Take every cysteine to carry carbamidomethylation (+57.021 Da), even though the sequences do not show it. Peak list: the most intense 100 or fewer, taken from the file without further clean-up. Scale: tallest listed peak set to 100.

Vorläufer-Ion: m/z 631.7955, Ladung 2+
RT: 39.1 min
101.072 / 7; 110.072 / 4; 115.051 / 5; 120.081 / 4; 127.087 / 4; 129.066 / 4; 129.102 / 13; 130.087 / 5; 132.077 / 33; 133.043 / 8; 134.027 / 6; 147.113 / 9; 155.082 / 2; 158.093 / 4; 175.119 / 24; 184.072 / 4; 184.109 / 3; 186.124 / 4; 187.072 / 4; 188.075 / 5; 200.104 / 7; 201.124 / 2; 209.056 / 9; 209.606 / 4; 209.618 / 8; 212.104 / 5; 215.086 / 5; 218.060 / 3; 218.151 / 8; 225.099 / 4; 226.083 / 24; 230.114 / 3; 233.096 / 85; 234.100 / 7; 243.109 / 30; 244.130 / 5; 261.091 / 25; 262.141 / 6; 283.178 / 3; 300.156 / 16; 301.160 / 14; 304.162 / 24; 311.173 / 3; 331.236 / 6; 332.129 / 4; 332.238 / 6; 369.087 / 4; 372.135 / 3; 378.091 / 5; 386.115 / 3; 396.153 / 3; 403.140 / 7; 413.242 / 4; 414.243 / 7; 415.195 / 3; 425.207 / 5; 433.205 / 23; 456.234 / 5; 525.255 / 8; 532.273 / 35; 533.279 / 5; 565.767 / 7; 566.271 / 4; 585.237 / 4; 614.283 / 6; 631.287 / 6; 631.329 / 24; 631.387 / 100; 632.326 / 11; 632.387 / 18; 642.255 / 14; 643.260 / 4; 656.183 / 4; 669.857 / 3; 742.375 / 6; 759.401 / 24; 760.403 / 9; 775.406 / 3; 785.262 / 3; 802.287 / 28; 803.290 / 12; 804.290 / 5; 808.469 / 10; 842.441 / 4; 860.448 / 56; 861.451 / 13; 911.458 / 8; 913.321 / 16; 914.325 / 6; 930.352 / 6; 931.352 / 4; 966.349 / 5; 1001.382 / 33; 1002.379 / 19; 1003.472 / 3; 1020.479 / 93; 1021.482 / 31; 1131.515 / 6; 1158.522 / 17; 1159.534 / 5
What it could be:
1. NQCTQVVQ(deam)ER [almost certain]
Error: +3.4 ppm; Share of listed intensity explained: 37%; From protein: Desmoplakin (DSP, P15924); Location: 1803-1812; Organism: Homo sapiens; Precursor neutral mass: 1261.576 Da
Peaks accounted for: {"101.072": "imm. Q", "133.043": "imm. C(cam)", "158.093": "y1-NH3", "175.119": "y1", "225.099": "b2-H2O", "226.083": "b2-NH3", "243.109": "b2", "304.162": "y2", "386.115": "b3-NH3", "403.140": "b3", "415.195": "y3-H2O", "433.205": "y3", "532.273": "y4", "533.279": "y4 isotope", "565.767": "y9-H2O 2+", "566.271": "y9-H2O 2+ isotope", "742.375": "y6-NH3", "759.401": "y6", "760.403": "y6 isotope", "842.441": "y7-H2O", "860.448": "y7", "861.451": "y7 isotope", "1020.479": "y8", "1021.482": "y8 isotope", "1131.515": "y9-NH3"}

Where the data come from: The sample analysed here came from Homo sapiens. Sample conditions: material: stimulated saliva; extract: LysC and trypsin digest; method: nano-LC C18 reversed phase, Q Exactive HF, top12 DDA HCD. Cleavage enzyme: trypsin. The spectra were recorded with HCD fragmentation.